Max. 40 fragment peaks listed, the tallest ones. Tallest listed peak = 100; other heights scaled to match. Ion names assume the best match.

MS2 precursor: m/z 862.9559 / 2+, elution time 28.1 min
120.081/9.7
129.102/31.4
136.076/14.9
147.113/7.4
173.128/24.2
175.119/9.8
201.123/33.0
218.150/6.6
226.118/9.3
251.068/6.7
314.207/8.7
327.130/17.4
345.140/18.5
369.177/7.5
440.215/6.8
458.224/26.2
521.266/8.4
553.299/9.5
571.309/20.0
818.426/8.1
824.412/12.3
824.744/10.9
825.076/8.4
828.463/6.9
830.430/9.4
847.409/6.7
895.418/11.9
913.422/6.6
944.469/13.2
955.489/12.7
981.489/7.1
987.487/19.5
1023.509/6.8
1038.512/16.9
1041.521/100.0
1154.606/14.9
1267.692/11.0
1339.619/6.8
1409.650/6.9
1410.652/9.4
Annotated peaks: y(9) at 1041.52 | y(1)-H2O at 129.10 | b(5) at 458.22 | b(6) at 571.31 | b(4) at 345.14 | b(4)-H2O at 327.13 | y(10) at 1154.61 | y(8) at 944.47 | y(11) at 1267.69 | b(6)-H2O at 553.30 | y(9)^2+ at 521.27 | y(1) at 147.11 | b(5)-H2O at 440.22 | y(9)-H2O at 1023.51 | y(7) at 847.41
Interpretation: DASAILLPPGEEEQKK
Probability correct: 90%
Bonds covered: 7 of 15 | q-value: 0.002 | Precursor neutral mass: 1723.897 Da

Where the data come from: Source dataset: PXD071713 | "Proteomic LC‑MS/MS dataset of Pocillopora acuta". Species: Pocillopora acuta. Conditions of this sample: material: whole larvae (pool of 10); time: planula larva. Digestion: trypsin. Which instrument and fragmentation? Q Exactive HF and HCD.